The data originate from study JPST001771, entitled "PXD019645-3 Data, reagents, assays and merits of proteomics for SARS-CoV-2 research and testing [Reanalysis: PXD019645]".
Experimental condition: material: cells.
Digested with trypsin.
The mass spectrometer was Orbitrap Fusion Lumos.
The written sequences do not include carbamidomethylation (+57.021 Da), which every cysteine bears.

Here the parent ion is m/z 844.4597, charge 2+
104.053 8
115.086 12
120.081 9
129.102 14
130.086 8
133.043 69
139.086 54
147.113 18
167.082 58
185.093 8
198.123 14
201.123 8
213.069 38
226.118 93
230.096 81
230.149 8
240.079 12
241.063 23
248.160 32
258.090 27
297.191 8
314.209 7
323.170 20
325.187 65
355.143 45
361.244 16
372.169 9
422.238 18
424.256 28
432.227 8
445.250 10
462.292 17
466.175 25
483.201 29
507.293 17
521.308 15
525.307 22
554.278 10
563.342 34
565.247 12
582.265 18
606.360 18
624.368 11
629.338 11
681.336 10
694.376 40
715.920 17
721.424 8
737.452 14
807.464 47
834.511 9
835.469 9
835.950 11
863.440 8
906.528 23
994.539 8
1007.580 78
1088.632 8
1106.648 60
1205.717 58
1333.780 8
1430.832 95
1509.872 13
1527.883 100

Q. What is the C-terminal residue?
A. Lysine (K).

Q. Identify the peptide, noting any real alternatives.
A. CPPQVVTVLMTTLTK
ID confidence: 0.99
Next best: none close

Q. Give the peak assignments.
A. 147.113 (y1), 248.160 (y2), 361.244 (y3), 462.292 (y4), 563.342 (y5), 694.376 (y6), 807.464 (y7), 906.528 (y8), 1007.580 (y9), 1106.648 (y10), 1205.717 (y11), 1333.780 (y12), 1430.832 (y13), 715.920 (y13^2), 1527.883 (y14), 258.090 (b2), 355.143 (b3), 483.201 (b4), 582.265 (b5), 681.336 (b6), 994.539 (b9), 129.102 (y1-H2O), 130.086 (y1-NH3), 230.149 (y2-H2O), 1088.632 (y10-H2O), 1509.872 (y14-H2O), 240.079 (b2-H2O), 466.175 (b4-NH3), 565.247 (b5-NH3), 863.440 (b8-H2O), 133.043 (a1), 230.096 (a2), 554.278 (a5), 835.950 (parent-NH3^2), 198.123 (internal-PQ-CO), 201.123 (internal-VT), 226.118 (internal-PQ), 314.209 (internal-TVL), 323.170 (internal-PPQ), 325.187 (internal-PQV), 422.238 (internal-PPQV), 424.256 (internal-PQVV), 445.250 (internal-TVLM), 521.308 (internal-PPQVV), 525.307 (internal-PQVVT), 624.368 (internal-PQVVTV), 104.053 (immonium M)